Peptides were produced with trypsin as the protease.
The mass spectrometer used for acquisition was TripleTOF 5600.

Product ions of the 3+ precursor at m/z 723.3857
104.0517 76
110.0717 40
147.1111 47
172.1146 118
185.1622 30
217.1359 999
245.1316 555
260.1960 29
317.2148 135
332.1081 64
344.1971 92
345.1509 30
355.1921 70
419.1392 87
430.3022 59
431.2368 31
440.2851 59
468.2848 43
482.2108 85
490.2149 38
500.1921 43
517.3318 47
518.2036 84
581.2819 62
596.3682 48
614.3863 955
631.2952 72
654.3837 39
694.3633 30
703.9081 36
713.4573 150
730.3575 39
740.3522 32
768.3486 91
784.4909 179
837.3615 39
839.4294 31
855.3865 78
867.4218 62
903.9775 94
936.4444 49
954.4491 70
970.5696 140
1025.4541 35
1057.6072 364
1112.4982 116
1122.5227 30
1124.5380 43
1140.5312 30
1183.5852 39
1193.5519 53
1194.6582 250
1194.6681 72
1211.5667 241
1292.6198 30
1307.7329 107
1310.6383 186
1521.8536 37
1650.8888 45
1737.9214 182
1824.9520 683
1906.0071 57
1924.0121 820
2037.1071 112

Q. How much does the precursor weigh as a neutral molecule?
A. The calculation (m/z − 1.00728) × 3 returns 2167.135 Da.

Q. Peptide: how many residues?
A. 20 residues.

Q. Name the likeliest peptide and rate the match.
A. MLVSSEDVLHSWAVPSLGLK
Probability correct: 0.99

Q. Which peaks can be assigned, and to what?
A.
imm(M)	104.0517
imm(H)	110.0717
y1	147.1111
a2	217.1359
b2	245.1316
y2	260.1960
y3	317.2148
internal SED	332.1081
b3	344.1971
internal SSED	419.1392
y4	430.3022
b4	431.2368
internal HSWA	482.2108
y5	517.3318
y6-H2O	596.3682
y6	614.3863
y12++	654.3837
y13++	703.9081
y7	713.4573
y8	784.4909
y17-H2O++	903.9775
y9	970.5696
y10	1057.6072
y11	1194.6582
y12	1307.7329
y14	1521.8536
y15	1650.8888
y16	1737.9214
y17	1824.9520
y18-H2O	1906.0071
y18	1924.0121
y19	2037.1071

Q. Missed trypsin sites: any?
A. No, none.